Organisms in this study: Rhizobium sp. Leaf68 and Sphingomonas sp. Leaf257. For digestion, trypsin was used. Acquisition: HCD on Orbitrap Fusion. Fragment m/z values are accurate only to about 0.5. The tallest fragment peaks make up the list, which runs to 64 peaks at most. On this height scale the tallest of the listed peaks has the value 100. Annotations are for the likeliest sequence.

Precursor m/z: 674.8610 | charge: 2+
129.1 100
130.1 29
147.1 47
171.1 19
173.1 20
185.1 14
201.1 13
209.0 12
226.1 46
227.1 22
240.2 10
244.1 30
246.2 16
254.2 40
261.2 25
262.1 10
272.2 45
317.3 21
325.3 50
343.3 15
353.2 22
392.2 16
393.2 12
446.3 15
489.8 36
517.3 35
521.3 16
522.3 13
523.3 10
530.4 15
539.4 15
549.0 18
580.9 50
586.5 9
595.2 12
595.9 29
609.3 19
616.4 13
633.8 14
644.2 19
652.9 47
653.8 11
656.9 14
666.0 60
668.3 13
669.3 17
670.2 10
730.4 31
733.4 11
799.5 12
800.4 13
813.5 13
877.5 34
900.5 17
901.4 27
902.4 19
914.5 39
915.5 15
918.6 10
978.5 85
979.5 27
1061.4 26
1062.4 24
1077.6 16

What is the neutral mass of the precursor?
M = (m/z − 1.00728) × 2 = 1347.707 Da.

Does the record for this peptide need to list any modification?
Yes. Present: oxidation on M6.

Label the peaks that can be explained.
y(1) +K 147.1
y(2) +V 246.2
y(3) +A 317.3
y(4) +E 446.3
y(5) +A 517.3
y(6) +V 616.4
y(7) +N 730.4
y(8) +M(+15.99) 877.5
y(9) +T 978.5
y(9)++ 489.8
y(10) +V 1077.6
y(10)++ 539.4
b(2) +LG 171.1
b(3) +T 272.2
b(7) 733.4
y(1)-H2O 129.1
b(3)-H2O 254.2
b(4)-H2O 353.2
a(3) 244.1
a(4) 343.3
p-H2O++ 666.0
y(9) 13C 979.5

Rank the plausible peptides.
{"LGTVTM(+15.99)NVAEAVK": "99%"}

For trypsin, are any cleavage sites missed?
Count: 0.

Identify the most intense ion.
The peak at m/z 129.1 belongs to y(1)-H2O, i.e. the last residue (K), charge 1+ after loss of water.